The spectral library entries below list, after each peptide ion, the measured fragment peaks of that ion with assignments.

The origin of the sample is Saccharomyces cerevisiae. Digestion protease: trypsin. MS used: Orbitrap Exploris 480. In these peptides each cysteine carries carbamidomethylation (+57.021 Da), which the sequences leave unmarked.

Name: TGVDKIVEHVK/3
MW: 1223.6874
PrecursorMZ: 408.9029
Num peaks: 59
102.055 13 imm(E)
110.071 34 imm(H)
113.071 13
120.081 9
129.102 100 y1-H2O
130.086 12 y1-NH3
131.082 28 a2
136.075 12
143.117 5
147.113 39 y1
157.097 13 int. GV
157.999 6
159.076 24 b2
175.119 33
183.149 7
186.124 7
197.128 6
209.091 6
209.140 9 int. HV-CO
226.118 31
229.001 7
237.133 8 int. HV
244.129 38 int. DK
246.181 13 y2
250.154 12
267.107 15 int. EH
271.025 12
294.181 38
366.176 24 int. VEH
373.170 8 b4
383.239 21 y3
392.186 7
425.735 13
426.767 17 y7++
439.740 20
465.243 12 int. VEHV
476.262 7
479.266 8
484.281 21 y8++
494.272 8 y4-H2O
512.281 24 y4
513.296 7
533.814 15 y9++
562.327 52 y10++
566.303 6
578.330 8
611.351 61 y5
614.348 9 b6
703.396 9
706.415 8 y6-H2O
717.425 8
722.388 11
724.434 53 y6
741.413 12
852.522 9 y7
872.149 7
878.066 7
878.474 14
967.555 20 y8
P(correct): 99%

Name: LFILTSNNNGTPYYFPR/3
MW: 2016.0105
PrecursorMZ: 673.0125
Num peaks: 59
105.070 6
107.049 5
107.085 4
108.243 3
109.064 4
113.059 5
117.070 6
120.081 26 imm(F)
123.080 4
129.070 4
131.069 4
131.085 10
133.086 24
133.098 5
135.080 4
136.076 7 imm(Y)
140.010 3
140.078 3
141.091 3
147.116 4
149.095 8
151.074 4
157.101 4
159.114 9
165.090 3
167.105 6
171.115 4
173.131 5
175.116 7 y1
177.092 6
177.112 10
193.122 5
199.180 8 int. IL-CO
215.138 6 int. LT
219.139 5
226.154 4
227.175 6 int. IL
233.128 14 int. PY-CO
233.164 41 a2
237.152 3
255.145 9 y2-NH3
261.123 12 int. PY
261.159 47 b2
272.172 13 y2
299.099 4
349.218 3
374.245 17 b3
419.241 10 y3
421.713 14 y6++
424.186 7 int. PYY
457.277 4
543.257 3
582.301 32 y4
609.218 4
745.366 24 y5
842.420 100 y6
915.974 5
1000.476 5
1210.563 4 y10-H2O
P(correct): 99%

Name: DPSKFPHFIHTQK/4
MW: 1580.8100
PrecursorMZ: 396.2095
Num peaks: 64
101.071 13 imm(Q)
110.071 97 imm(H)
120.081 69 imm(F)
125.071 8
129.102 100 y1-H2O
130.086 54 y1-NH3
136.076 35
147.113 21 y1
166.061 13
173.055 9
175.119 18
185.092 35 a2
195.076 12 b2-H2O
208.655 8
209.103 37
213.089 12 b2
216.134 24 int. SK
230.113 12 int. TQ
233.165 9
235.119 18 int. PH
239.115 21 int. HT
251.152 10 int. IH
251.949 12
272.172 31
318.202 11
336.520 13 y8+++
337.164 11
347.687 8
358.695 10
362.950 23
363.204 18 int. SKF
367.454 48 y12++++
367.704 11 y12++++ iso1
370.200 11
376.220 16 y3
376.948 8
382.189 13 int. FPH
385.255 12
386.733 19
387.226 11 y6++
416.300 8
420.201 10
428.248 9 y10+++
437.258 12
438.214 22
442.251 10
446.744 14 y7-H2O++
451.581 8
455.748 37 y7++
457.254 27 y11+++
489.599 14 y12+++
493.800 18
495.267 24 y4-H2O
498.342 31
504.276 55 y8++
513.279 22 y4
568.807 15 y9-H2O++
577.808 22 y9++
597.315 8
612.321 8
635.398 53
685.375 8 y11++
773.435 24 y6
910.483 8 y7
P(correct): 99%

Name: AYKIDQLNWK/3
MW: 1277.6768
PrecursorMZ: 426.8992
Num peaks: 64
101.071 5 imm(Q)
101.108 4 imm(K)
120.081 13
129.102 100 y1-H2O
130.065 3
130.087 7 y1-NH3
136.076 65 imm(Y)
143.118 3
147.113 15 y1
159.092 16 imm(W)
175.119 12
197.165 6
207.113 34 a2
229.120 4 int. ID
235.108 6 b2
237.645 4
239.154 4
242.150 4 int. QL
244.094 3 int. DQ
247.145 5
256.158 9
260.158 5
273.134 9 int. NW-CO
275.138 3
292.130 3
292.164 11 int. YK
301.129 3 int. NW
303.215 5
306.115 3
316.166 4 y2-NH3
333.192 16 y2
357.173 4
357.220 3
403.193 3
405.250 8 int. YKI
417.246 3
420.224 5
430.210 7 y3-NH3
447.235 19 y3
450.281 8
502.279 5
505.311 6
508.284 3
514.280 8 y8-NH3++
519.304 26
520.276 3 int. YKID
522.795 15 y8++
533.310 12
537.303 3
560.315 12 y4
579.320 3
584.294 4
591.313 4 b5
604.329 6 y9++
634.328 16
671.353 19 y5-NH3
688.378 6 y5
747.409 9
786.380 8 y6-NH3
803.405 17 y6
899.468 7 y7-NH3
916.486 24 y7
917.506 8
988.570 3
P(correct): 99%

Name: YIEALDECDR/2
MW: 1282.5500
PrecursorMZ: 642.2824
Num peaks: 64
101.063 4
101.071 24
110.071 5
120.080 4
129.103 14
136.076 78 imm(Y)
136.088 6
147.113 13
156.077 6
173.129 9
175.120 18 y1
187.144 4
195.079 5
201.123 37 int. LD-CO
227.112 4
229.118 7 int. LD
240.100 4
242.150 10
243.139 5
244.140 6
249.160 88 a2
259.074 5
260.198 4
262.151 5
277.154 22 b2
283.145 4
296.198 11
345.189 5
357.176 8
406.196 6 b3
450.174 5 y3
456.317 20
458.270 6
465.234 6
465.736 7
477.293 8
477.784 11
486.295 5
504.209 5 y8++
525.314 6
542.839 7
556.300 5
572.314 19 b5-H2O
579.218 22 y4
586.360 9
671.384 12
673.396 5
694.247 32 y5
697.422 5
742.481 19
754.417 5
807.326 24 y6
818.421 7
820.420 9
824.355 6
843.529 44
878.365 46 y7
883.494 4
954.562 11
971.593 9
989.398 17 y8-H2O
1007.407 100 y8
1084.679 8
1120.514 10
P(correct): 99%